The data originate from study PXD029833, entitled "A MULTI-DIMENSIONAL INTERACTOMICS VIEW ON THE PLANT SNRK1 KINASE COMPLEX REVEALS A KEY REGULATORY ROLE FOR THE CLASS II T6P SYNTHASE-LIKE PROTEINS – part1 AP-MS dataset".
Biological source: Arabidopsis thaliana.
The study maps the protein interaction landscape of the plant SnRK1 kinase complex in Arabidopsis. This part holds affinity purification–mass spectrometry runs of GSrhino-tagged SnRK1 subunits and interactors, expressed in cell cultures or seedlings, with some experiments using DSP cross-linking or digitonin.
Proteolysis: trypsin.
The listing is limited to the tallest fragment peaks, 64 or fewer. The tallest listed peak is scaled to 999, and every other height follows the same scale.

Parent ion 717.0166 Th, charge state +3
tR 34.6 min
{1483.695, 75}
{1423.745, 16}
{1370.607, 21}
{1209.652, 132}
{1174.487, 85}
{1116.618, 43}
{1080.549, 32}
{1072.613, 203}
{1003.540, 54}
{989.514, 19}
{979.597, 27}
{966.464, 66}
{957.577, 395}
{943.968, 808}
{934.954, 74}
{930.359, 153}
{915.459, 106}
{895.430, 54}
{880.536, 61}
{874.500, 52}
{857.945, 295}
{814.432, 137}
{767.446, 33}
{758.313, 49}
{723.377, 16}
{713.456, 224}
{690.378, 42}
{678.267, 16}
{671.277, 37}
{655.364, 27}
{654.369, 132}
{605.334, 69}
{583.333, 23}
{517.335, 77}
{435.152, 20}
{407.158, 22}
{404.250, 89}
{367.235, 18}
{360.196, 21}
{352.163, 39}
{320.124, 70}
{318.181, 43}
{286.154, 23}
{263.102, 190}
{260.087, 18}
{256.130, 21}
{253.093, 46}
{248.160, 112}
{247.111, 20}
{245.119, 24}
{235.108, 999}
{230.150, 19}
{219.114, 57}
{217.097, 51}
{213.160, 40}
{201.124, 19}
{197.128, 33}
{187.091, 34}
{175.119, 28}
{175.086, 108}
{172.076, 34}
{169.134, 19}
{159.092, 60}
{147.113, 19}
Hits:
* DFGDSGFDVHDPFPVLGVTK: 99%
Theoretical neutral mass: 2148.0164 Da | Precursor mass error: +5.4 ppm | Measured neutral mass: 2148.028 Da | Residues the ladder does not order: D1-F2, G6-V9, P12-F13, P14-V15, G17-V18
Peak identities: [(147.113, "y1"), (169.134, "int(PV-CO)"), (197.128, "int(PV)"), (201.124, "int(VT)"), (213.160, "int(VL)"), (230.150, "y2-H2O"), (235.108, "a2"), (248.160, "y2"), (253.093, "int(HD)"), (260.087, "int(GDS)"), (263.102, "b2"), (320.124, "b3"), (352.163, "int(DVH)"), (367.235, "int(PVLG)"), (404.250, "y4"), (407.158, "a4"), (435.152, "b4"), (517.335, "y5"), (605.334, "y11++"), (713.456, "y7"), (758.313, "b14-H2O++"), (814.432, "y15++"), (857.945, "y16++"), (915.459, "y17++"), (934.954, "y18-H2O++"), (943.968, "y18++"), (957.577, "y9"), (1072.613, "y10"), (1209.652, "y11")]